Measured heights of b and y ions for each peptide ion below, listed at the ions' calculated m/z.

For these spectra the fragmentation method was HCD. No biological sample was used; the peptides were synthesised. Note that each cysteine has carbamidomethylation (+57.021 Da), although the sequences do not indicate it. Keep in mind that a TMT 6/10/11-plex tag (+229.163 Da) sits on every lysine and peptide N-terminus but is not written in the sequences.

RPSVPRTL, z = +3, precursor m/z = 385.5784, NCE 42
769.457 [24] [y7]  766.477 [2] [b5]  672.404 [15] [y6]  669.424 [9] [b4]  585.372 [9] [y5]  570.356 [6] [b3]  486.303 [100] [y4]  389.251 [11] [y3]
386.271 [12] [b1]  385.232 [4] [y7^2]  383.742 [10] [b5^2]  335.216 [38] [b4^2]  293.190 [4] [y5^2]  285.682 [37] [b3^2]  243.655 [4] [y4^2]  233.150 [16] [y2]
193.639 [28] [b1^2]  132.102 [20] [y1]

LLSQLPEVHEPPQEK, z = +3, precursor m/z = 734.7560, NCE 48
1109.677 [2] [b8]  1010.608 [14] [b7]  827.482 [16] [y5]  784.513 [49] [b5]  730.430 [36] [y4]  671.429 [100] [b4]  633.377 [23] [y3]  543.370 [49] [b3]
505.318 [38] [y2]  456.338 [51] [b2]  414.245 [5] [y5^2]  376.276 [63] [y1]  365.718 [14] [y4^2]  343.254 [80] [b1]

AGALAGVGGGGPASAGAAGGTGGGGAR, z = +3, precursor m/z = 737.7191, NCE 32
1252.685 [5] [b14]  1214.587 [11] [y16]  1165.653 [7] [b13]  1117.534 [4] [y15]  1046.497 [24] [y14]  997.563 [100] [b11]  959.465 [40] [y13]  940.541 [34] [b10]
888.428 [94] [y12]  883.520 [20] [b9]  831.407 [21] [y11]  826.498 [18] [b8]  769.477 [63] [b7]  760.370 [64] [y10]  689.333 [99] [y9]  670.409 [57] [b6]
632.311 [31] [y8]  613.387 [28] [b5]  607.797 [13] [y16^2]  575.290 [9] [y7]  542.350 [19] [b4]  480.236 [4] [y13^2]  474.242 [19] [y6]  429.266 [8] [b3]
417.220 [8] [y5]  303.178 [4] [y3]  301.207 [4] [b1]  175.119 [10] [y1]

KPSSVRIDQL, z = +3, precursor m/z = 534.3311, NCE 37
1014.558 [52] [y9]  917.505 [3] [y8]  830.473 [3] [y7]  671.416 [13] [b8^2]  587.428 [13] [b1]  557.361 [6] [b6^2]  507.783 [3] [y9^2]  479.310 [19] [b5^2]
429.776 [26] [b4^2]  386.260 [6] [b3^2]  342.744 [3] [b2^2]  294.218 [100] [b1^2]  132.102 [10] [y1]

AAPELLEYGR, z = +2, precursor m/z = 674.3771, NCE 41
1047.547 [14] [y9]  976.510 [31] [y8]  953.551 [12] [b7]  879.457 [5] [y7]  824.508 [16] [b6]  750.414 [26] [y6]  711.424 [65] [b5]  637.330 [12] [y5]
598.340 [89] [b4]  469.297 [3] [b3]  395.204 [61] [y3]  372.244 [74] [b2]  301.207 [100] [b1]  232.140 [14] [y2]  175.119 [52] [y1]

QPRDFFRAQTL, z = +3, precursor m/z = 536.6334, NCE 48
1020.546 [4] [b6]  997.510 [6] [y8]  882.483 [10] [y7]  735.415 [7] [y6]  726.410 [5] [b4]  625.836 [4] [y10^2]  624.346 [11] [b8^2]  588.346 [3] [y5]
510.777 [20] [b6^2]  455.282 [7] [b2]  437.243 [21] [b5^2]  363.708 [58] [b4^2]  358.229 [100] [b1]  306.195 [13] [b3^2]  233.150 [12] [y2]  132.102 [27] [y1]
120.081 [85] [Imm-F]

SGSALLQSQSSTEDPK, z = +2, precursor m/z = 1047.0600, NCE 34
1620.791 [16] [b14]  1505.765 [2] [b13]  1448.743 [2] [y11]  1335.659 [2] [y10]  1275.674 [1] [b11]  1207.600 [3] [y9]  1188.642 [2] [b10]  1101.610 [3] [b9]
992.510 [3] [y7]  973.552 [2] [b8]  905.478 [1] [y6]  886.520 [9] [b7]  818.446 [1] [y5]  758.461 [10] [b6]  717.398 [1] [y4]  645.377 [12] [b5]
588.355 [3] [y3]  532.293 [8] [b4]  473.328 [100] [y2]  461.256 [3] [b3]  376.276 [3] [y1]  374.224 [1] [b2]  317.202 [3] [b1]

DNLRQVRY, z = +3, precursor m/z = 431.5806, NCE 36
572.324 [31] [b3]  565.309 [48] [y4]  478.280 [21] [b6^2]  474.772 [36] [y7^2]  459.240 [100] [b2]  437.251 [20] [y3]  428.746 [37] [b5^2]  417.751 [8] [y6^2]
364.716 [37] [b4^2]  345.197 [66] [b1]  338.182 [15] [y2]  182.081 [24] [y1]

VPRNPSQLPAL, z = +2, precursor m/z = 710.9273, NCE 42
1121.663 [7] [b8]  1092.616 [23] [y10]  1008.579 [22] [b7]  880.520 [8] [b6]  725.419 [1] [y7]  696.435 [7] [b4]  609.861 [11] [b9^2]  582.393 [6] [b3]
561.335 [22] [b8^2]  504.793 [100] [b7^2]  440.764 [21] [b6^2]  413.276 [5] [y4]  397.248 [3] [b5^2]  329.239 [57] [b1]  300.192 [57] [y3]  203.139 [15] [y2]
132.102 [4] [y1]

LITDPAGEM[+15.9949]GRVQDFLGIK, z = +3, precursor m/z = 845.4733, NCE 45
1148.688 [4] [y8]  1049.619 [6] [y7]  1026.567 [5] [b8]  897.524 [8] [b7]  840.503 [7] [b6]  806.534 [22] [y5]  769.466 [3] [b5]  681.409 [5] [y10^2]
672.413 [95] [b4]  659.465 [14] [y4]  652.898 [1] [y9^2]  557.386 [16] [b3]  546.381 [37] [y3]  489.360 [12] [y2]  456.338 [36] [b2]  376.276 [56] [y1]
343.254 [100] [b1]

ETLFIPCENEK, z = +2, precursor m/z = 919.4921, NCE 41
1265.640 [1] [y8]  1118.571 [3] [y7]  1005.487 [35] [y6]  908.435 [7] [y5]  833.497 [11] [b5]  748.404 [7] [y4]  720.413 [72] [b4]  619.361 [15] [y3]
573.345 [100] [b3]  505.318 [12] [y2]  460.260 [87] [b2]  376.276 [35] [y1]  359.213 [56] [b1]